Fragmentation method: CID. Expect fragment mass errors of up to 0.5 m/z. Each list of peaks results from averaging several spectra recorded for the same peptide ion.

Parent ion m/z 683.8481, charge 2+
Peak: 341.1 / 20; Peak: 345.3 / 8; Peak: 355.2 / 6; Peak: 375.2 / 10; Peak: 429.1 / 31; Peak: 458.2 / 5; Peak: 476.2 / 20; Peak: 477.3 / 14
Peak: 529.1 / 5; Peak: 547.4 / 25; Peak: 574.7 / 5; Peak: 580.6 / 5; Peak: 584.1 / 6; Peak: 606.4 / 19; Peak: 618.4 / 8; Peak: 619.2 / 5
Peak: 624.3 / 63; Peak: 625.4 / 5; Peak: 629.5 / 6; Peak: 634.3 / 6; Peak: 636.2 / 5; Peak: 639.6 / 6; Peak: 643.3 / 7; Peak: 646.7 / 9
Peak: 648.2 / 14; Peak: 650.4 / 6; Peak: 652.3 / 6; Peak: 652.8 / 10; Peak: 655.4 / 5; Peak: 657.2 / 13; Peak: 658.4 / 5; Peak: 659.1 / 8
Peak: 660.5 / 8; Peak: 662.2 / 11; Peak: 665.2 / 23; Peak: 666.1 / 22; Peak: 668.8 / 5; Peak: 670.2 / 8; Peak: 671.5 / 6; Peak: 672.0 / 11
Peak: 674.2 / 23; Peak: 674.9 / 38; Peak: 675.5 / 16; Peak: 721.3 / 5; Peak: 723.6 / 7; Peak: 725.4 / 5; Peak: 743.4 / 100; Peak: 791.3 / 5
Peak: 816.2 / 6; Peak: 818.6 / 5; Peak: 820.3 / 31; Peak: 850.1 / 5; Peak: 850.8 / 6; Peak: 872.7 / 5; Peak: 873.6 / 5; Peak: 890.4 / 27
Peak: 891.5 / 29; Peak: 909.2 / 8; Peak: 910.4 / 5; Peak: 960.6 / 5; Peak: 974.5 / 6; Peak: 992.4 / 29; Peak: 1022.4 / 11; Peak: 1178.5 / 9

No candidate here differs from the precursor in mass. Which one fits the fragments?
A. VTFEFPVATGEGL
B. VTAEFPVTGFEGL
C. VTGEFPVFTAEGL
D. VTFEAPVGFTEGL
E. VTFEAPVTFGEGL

Best fit: A
Matched b and y fragment ions: 13 for A, 1 for B, 1 for C, 3 for D and 5 for E.

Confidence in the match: 99%
Fragment annotation: 375.2 -> y4, 458.2 -> y5-H2O, 476.2 -> y5, 547.4 -> y6, 606.4 -> b5-H2O, 624.3 -> b5, 625.4 -> b5 iso1, 674.9 -> p-H2O^2+, 721.3 -> b6, 725.4 -> y8-H2O, 743.4 -> y8, 820.3 -> b7, 890.4 -> y9, 891.5 -> b8, 974.5 -> b9-H2O, 992.4 -> b9, 1178.5 -> b11